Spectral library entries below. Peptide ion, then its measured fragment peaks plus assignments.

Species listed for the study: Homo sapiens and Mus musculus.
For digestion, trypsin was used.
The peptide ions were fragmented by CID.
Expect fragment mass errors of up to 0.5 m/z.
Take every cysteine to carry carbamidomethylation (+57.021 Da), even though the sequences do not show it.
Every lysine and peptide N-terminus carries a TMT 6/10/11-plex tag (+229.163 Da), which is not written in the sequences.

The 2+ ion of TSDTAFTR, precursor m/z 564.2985
175.16	4	y1
230.06	9	?
248.16	2	?
259.07	4	y2-NH3
274.34	5	?
276.16	3	y2
331.41	2	?
345.21	2	?
350.33	2	?
373.90	2	?
376.29	2	?
377.21	2	?
406.36	5	?
418.30	2	?
423.26	2	?
427.15	2	?
435.23	2	?
461.30	2	?
462.49	2	?
477.26	3	?
483.45	3	?
487.38	2	?
489.87	3	?
494.04	3	?
499.60	2	?
502.24	2	?
505.16	2	a3
511.06	2	?
514.37	2	?
515.01	4	?
516.10	6	?
518.92	2	?
521.95	2	?
525.10	5	?
529.23	3	?
530.18	2	?
531.18	8	?
532.16	10	?
533.30	100	b3
536.88	8	?
537.60	10	?
538.33	5	?
539.56	2	?
540.99	2	?
542.47	31	?
544.51	2	?
546.36	24	?
547.58	6	?
548.48	2	?
549.26	9	?
550.12	2	?
551.20	3	?
552.73	4	?
553.85	4	?
555.30	46	precursor-H2O++
556.46	3	?
557.09	4	?
557.83	3	?
558.63	2	?
573.81	3	?
577.17	2	?
578.11	2	?
582.53	2	?
594.62	3	?
595.23	68	y5
596.24	14	y5 iso1
597.34	3	?
607.80	2	?
619.33	2	?
634.24	3	b4
636.38	2	?
686.96	2	?
694.94	3	?
699.93	3	?
700.74	3	?
705.21	16	b5
710.34	3	y6
711.22	2	?
767.91	2	?
768.82	2	?
797.14	6	?
798.31	3	?
824.48	3	?
852.34	12	b6
853.35	5	b6 iso1
854.37	2	?
855.35	7	?
898.32	7	?
899.25	2	?
909.45	3	?
935.41	3	b7-H2O
952.22	2	?
953.43	7	b7
954.28	5	b7 iso1
969.38	6	?
970.31	11	?
971.25	7	?
972.23	10	?
973.34	10	?
974.18	2	?
Estimated probability: 0.99